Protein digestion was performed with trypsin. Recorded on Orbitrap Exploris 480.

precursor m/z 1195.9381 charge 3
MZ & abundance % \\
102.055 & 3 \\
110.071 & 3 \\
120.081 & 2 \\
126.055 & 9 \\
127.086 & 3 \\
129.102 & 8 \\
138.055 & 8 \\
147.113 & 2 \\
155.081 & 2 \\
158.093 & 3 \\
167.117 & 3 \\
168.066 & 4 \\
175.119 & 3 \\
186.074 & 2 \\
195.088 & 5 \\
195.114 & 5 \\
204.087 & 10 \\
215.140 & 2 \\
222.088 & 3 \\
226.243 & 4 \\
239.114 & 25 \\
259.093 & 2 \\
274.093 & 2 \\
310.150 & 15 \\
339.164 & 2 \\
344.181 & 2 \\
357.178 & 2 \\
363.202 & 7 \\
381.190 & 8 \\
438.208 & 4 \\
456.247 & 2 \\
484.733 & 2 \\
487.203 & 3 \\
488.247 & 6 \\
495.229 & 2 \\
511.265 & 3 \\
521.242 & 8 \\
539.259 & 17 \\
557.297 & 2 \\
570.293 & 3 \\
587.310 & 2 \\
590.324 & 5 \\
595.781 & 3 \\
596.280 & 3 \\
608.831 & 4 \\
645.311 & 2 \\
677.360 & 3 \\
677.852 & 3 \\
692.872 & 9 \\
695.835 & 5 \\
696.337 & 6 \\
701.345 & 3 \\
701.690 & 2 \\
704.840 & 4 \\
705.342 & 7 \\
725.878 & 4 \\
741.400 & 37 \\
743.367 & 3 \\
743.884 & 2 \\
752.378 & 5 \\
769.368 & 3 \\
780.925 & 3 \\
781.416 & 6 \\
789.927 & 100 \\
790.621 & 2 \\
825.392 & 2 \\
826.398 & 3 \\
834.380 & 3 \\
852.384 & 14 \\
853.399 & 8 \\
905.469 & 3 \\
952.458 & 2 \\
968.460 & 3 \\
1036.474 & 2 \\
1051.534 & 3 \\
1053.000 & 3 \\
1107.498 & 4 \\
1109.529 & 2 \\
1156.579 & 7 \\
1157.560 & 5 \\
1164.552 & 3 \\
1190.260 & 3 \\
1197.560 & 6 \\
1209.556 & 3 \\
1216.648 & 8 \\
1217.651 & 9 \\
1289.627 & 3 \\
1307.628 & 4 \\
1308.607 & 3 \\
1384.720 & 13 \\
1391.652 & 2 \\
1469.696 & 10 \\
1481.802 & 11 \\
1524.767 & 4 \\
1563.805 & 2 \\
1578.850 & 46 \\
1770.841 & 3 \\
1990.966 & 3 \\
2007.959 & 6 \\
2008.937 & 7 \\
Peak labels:
ion	m/z
y1	147.113
y5	590.324
y6	705.342
y8	905.469
y11	1216.648
y11(2+)	608.831
y13	1384.720
y13(2+)	692.872
y14	1481.802
y14(2+)	741.400
y15	1578.850
y15(2+)	789.927
b2	239.114
b3	310.150
b4	381.190
b5	438.208
b6	539.259
b9	852.384
b11	1036.474
b12	1107.498
b14	1307.628
b15(2+)	704.840
b20	2007.959
b21(2+)	1053.000
y1-H2O	129.102
y6-H2O(2+)	344.181
y15-H2O(2+)	780.925
y15-NH3(2+)	781.416
b6-H2O	521.242
b9-H2O	834.380
b13-H2O(2+)	595.781
b14-H2O	1289.627
b14-H2O(2+)	645.311
b15-H2O(2+)	695.835
b16-H2O(2+)	752.378
a6	511.265
prec-NH3(3+)	1190.260
int(PP-CO)	167.117
int(PP)	195.114
int(TI)	215.140
int(EE)	259.093
int(PSAT)	357.178
int(PPPA)	363.202
int(PSATV)	456.247
int(EELD)	487.203
int(PSATVT)	557.297
immonium E	102.055
immonium H	110.071
b13-H2O(2+) 13C	596.280
b15-H2O(2+) 13C	696.337
y11 13C	1217.651
Hits: {"THAAGTPSEPSATVTIEELDPPPAPTLTVDRESAK": "99%"}
Theoretical neutral mass: 3584.7846 Da; Mass error: +2.2 ppm; Backbone bonds with an ion: 18 of 34; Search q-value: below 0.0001; Measured neutral mass: 3584.792 Da; Order taken from the database: T1-H2, P7-E9, P10-S11, T13-V14, I16-D20, P23-A24, P25-L27, T28-V29, R31-A34